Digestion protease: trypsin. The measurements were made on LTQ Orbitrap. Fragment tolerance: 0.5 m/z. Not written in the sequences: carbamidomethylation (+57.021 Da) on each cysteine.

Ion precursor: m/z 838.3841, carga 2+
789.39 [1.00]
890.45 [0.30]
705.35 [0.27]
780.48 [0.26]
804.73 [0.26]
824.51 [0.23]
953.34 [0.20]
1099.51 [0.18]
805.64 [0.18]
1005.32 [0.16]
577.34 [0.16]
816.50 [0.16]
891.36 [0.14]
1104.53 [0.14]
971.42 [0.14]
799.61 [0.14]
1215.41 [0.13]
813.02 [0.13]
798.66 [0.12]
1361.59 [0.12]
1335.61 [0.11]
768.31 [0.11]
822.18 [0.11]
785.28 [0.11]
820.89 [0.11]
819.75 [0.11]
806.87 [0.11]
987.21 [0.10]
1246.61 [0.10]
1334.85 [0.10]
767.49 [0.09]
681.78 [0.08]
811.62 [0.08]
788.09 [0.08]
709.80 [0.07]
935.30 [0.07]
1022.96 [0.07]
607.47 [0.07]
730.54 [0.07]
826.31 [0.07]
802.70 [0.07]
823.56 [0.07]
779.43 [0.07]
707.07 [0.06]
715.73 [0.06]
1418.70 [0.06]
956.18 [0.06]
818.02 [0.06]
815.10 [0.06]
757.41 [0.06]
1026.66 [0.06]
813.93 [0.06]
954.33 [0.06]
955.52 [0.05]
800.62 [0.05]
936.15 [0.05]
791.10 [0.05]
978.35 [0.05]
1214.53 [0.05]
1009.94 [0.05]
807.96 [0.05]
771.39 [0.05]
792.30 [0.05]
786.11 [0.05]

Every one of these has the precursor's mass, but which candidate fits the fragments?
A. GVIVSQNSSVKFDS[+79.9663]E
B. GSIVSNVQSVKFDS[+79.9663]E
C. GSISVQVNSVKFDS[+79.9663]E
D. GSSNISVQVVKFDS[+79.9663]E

Candidate C. Matched b and y ion counts: 11 for A, 12 for B, 14 for C and 8 for D.

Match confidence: 0.99
Fragment annotation: y4 (577.34), y5 (705.35), y8 (1005.32), y9 (1104.53), y12 (1418.70), y12^2 (709.80), b8 (785.28), b10 (971.42), b11 (1099.51), b12 (1246.61), b13 (1361.59), y10-H2O (1214.53), y10-NH3 (1215.41), b8-H2O (767.49), b8-NH3 (768.31), b10-H2O (953.34), p-H3PO4^2 (789.39), b8 13C (786.11)